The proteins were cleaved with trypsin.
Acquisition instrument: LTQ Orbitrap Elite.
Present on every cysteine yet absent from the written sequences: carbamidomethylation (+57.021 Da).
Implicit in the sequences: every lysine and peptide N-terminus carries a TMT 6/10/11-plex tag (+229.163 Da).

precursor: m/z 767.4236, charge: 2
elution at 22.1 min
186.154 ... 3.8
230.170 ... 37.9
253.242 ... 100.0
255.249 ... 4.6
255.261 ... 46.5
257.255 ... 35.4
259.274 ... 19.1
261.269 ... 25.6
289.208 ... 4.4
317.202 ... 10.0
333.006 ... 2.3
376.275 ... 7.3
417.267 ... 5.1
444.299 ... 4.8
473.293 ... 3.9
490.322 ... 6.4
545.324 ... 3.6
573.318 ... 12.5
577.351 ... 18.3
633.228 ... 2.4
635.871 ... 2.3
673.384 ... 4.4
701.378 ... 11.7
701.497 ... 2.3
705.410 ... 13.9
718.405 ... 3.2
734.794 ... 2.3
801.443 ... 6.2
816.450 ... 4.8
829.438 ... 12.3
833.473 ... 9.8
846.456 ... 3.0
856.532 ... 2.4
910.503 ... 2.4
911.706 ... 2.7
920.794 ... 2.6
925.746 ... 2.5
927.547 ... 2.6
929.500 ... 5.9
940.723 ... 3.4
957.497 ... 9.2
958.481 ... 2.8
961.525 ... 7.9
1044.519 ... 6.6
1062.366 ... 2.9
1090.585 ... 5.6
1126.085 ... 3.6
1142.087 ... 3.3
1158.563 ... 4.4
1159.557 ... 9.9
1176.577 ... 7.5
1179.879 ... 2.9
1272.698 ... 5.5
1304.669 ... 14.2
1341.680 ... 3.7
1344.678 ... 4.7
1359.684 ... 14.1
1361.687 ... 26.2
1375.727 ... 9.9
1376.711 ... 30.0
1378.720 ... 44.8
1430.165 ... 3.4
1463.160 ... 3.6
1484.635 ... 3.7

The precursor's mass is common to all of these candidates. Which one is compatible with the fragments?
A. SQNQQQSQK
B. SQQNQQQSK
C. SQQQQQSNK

C fits best.

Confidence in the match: secure
Interpreted peaks: 376.275 y1; 490.322 y2; 577.351 y3; 705.410 y4; 833.473 y5; 961.525 y6; 317.202 b1; 573.318 b3; 701.378 b4; 829.438 b5; 957.497 b6; 1044.519 b7; 1158.563 b8; 473.293 y2-NH3; 816.450 y5-NH3; 289.208 a1; 417.267 a2; 545.324 a3; 673.384 a4; 801.443 a5; 929.500 a6; 230.170 intact tag